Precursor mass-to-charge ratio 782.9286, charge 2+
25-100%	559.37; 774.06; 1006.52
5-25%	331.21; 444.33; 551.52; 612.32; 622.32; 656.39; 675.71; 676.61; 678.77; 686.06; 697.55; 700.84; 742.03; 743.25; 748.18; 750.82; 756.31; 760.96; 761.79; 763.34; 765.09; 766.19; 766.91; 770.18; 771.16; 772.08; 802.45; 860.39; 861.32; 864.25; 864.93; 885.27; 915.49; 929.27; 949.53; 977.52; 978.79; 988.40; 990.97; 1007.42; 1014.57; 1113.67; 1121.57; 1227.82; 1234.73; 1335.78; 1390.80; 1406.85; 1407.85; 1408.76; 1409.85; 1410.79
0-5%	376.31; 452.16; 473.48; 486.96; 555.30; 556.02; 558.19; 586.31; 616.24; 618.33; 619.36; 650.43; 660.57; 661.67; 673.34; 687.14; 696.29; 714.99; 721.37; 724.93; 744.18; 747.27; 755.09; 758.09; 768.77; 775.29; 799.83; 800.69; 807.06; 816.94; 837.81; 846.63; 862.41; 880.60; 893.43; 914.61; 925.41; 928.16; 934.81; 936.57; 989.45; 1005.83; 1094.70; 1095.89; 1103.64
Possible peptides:
1. (+229.16)-TLDGGELVVNYR | 99%
Molecular formula: C66[13C]4H114N17[15N]O22; Calculated monoisotopic mass: 1563.8460 Da; Mass error: -2.1 ppm; Backbone bonds with an ion: 11 of 11; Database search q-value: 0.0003; Species: Rattus norvegicus; Specificity: one end was not made by the enzyme
Peak labels: {"1006.52": "y_9", "559.37": "b_3", "774.06": "prec-H2O 2+", "1014.57": "b_8", "763.34": "y_6", "915.49": "b_7", "802.45": "b_6", "1121.57": "y_10", "1113.67": "b_9", "1234.73": "y_11", "1007.42": "y_9 M+1", "1227.82": "b_10", "444.33": "b_2", "331.21": "b_1", "949.53": "y_8", "1390.80": "b_11", "673.34": "b_5", "452.16": "y_3", "1103.64": "y_10-H2O", "650.43": "y_5"}

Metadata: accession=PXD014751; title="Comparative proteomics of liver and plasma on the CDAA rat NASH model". Species: Rattus norvegicus. Conditions of this sample: strain: Han Wistar (RjHan:WI); time: 12 weeks on diet; diet: CDAA and CSAA animals mixed in one TMT plex. Digestion protease: trypsin. Acquisition details: instrument Orbitrap Fusion Lumos, fragmentation CID. MS2 resolution: low (0.5 m/z tolerance).